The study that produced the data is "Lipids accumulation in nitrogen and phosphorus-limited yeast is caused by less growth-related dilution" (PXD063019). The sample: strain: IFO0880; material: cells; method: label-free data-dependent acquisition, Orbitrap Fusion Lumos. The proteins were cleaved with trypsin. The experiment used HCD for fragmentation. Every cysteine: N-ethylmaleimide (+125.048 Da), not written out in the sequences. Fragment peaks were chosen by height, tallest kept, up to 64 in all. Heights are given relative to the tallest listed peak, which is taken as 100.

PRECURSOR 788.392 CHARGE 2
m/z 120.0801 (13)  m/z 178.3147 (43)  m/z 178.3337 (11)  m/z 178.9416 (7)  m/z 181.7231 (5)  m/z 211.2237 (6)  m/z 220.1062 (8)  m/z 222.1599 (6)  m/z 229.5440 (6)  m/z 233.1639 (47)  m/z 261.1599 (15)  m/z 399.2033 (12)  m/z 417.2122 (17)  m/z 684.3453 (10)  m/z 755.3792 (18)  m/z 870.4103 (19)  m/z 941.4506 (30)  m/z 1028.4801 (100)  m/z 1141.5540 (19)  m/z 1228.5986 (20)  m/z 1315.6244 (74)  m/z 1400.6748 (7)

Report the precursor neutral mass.
The expression (m/z − 1.00728) × 2 evaluates to 1574.769 Da.

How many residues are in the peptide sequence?
Residue count: 14.

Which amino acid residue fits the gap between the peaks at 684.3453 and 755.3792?
The peaks are 71.0339 apart, matching alanine (A) with residue mass 71.0371.

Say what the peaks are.
684.3453 y5, 755.3792 y6 +A, 870.4103 y7 +D, 941.4506 y8 +A, 1028.4801 y9 +S, 1141.5540 y10 +I, 1228.5986 y11 +S, 1315.6244 y12 +S, 261.1599 b2 +FI, 417.2122 b4-H2O, 233.1639 a2, 120.0801 immonium F

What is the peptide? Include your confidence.
FISSISADAFQYAR - very high, 99%

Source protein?
Transcription initiation factor TFIID subunit 10 (FGENESH: predicted gene_1.245, A0A0K3C483, Rhodotorula toruloides), residues 127 to 140; it is shared, with other genes numbering 1.

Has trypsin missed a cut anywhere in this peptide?
None were missed.

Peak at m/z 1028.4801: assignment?
That peak, m/z 1028.4801, is y9: the last 9 residues (SADAFQYAR), charge 1+.